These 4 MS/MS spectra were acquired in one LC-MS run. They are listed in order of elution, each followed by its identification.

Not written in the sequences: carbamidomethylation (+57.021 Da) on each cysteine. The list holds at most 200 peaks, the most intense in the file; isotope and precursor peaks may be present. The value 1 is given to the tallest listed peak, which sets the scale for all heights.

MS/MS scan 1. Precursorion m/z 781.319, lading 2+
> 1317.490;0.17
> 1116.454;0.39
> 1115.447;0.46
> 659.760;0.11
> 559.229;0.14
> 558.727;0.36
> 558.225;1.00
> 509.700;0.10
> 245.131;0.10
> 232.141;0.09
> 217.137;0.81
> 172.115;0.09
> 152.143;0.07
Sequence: MISDPCGSCHGQGR (90%)
Protein's organism: Pseudomonas aeruginosa
Ion assignments:
558.225 y10²⁺
217.137 a2
1115.447 y10
1116.454 y10 13C
558.727 y10²⁺ 13C
1317.490 y12
559.229 y10²⁺ 13C2
509.700 y9²⁺
245.131 b2
232.141 y2

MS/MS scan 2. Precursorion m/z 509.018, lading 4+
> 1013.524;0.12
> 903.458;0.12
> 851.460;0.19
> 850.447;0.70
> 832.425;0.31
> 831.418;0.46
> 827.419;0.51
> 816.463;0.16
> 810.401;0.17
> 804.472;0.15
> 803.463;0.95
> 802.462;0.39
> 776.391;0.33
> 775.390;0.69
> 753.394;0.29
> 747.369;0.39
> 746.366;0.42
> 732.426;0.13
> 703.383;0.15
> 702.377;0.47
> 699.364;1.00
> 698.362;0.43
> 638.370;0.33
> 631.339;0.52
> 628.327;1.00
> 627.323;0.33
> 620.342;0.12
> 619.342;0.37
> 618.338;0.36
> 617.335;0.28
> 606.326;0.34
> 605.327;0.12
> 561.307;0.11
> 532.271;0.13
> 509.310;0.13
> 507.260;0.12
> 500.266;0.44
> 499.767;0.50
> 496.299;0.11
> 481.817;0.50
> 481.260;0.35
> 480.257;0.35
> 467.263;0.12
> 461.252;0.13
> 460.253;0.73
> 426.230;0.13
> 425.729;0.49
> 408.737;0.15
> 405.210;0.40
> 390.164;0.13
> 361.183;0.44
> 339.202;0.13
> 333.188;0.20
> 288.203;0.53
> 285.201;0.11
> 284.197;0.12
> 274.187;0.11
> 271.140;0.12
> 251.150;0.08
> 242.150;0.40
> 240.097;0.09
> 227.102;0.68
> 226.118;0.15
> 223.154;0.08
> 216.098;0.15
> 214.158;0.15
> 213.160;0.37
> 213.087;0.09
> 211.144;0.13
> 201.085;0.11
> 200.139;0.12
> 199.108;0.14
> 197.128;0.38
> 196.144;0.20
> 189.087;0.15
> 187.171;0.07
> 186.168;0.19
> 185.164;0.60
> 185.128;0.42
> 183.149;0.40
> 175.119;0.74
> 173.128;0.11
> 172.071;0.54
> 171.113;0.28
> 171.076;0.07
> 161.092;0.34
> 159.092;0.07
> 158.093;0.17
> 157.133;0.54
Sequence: AKPIQQQPEYPDAAHLAR (90%)
Protein's organism: Pseudomonas aeruginosa
Ion assignments:
175.119 y1
850.447 y8
425.729 y8²⁺
197.128 b4-NH3²⁺
638.370 y6
753.394 y7
158.093 y1-NH3
426.230 y8²⁺ 13C
200.139 b2
1013.524 y9
507.260 y9²⁺
496.299 y4
Another precursor seems to contribute: GNVDVEDLR/2 at m/z 508.75, with b2 172.071, b3 271.140, y2 288.203, y4 532.271, y5 631.339, y6 746.366

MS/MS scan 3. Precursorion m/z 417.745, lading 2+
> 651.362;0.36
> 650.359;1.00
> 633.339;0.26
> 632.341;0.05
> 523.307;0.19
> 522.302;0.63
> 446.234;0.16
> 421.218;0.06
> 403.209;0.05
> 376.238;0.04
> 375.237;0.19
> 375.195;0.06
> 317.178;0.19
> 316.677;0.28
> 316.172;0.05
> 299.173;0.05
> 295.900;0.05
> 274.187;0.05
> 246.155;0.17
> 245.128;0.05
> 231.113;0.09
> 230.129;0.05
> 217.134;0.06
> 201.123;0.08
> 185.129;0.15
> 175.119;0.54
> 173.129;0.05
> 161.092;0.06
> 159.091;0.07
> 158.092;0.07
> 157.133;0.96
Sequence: AIQFTVR (99%)
Protein's organism: Pseudomonas aeruginosa
Ion assignments:
650.359 y5
157.133 a2
522.302 y4
175.119 y1
651.362 y5 13C
316.677 y5-H2O²⁺
633.339 y5-NH3
523.307 y4 13C
317.178 y5-H2O²⁺ 13C
375.237 y3
185.129 b2
201.123 int(TV)
158.092 y1-NH3
173.129 int(TV-CO)
274.187 y2
376.238 y3 13C

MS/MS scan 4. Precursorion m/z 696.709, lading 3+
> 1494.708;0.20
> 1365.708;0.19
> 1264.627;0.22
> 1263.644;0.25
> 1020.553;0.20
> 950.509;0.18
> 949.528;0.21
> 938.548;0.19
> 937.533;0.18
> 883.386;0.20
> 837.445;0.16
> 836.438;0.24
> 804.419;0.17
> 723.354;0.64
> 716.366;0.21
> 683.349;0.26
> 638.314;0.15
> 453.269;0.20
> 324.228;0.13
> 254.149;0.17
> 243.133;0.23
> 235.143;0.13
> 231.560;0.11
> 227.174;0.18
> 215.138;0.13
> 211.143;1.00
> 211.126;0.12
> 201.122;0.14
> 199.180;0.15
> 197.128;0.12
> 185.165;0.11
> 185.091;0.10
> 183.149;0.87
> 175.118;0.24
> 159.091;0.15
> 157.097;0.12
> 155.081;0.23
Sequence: ATVPLLETGGEALITHFYR (90%)
Protein's organism: Pseudomonas aeruginosa
Ion assignments:
723.354 y5
1263.644 y11
175.118 y1
836.438 y6
155.081 b2-H2O
949.528 y7
1020.553 y8
453.269 int(PLLE)
254.149 b3-H2O
837.445 y6 13C
324.228 int(PLL)

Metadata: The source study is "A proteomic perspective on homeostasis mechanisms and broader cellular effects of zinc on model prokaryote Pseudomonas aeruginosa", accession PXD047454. The material is from Pseudomonas aeruginosa PAO1. The peptides come from proteins digested with trypsin. Measured on Q Exactive.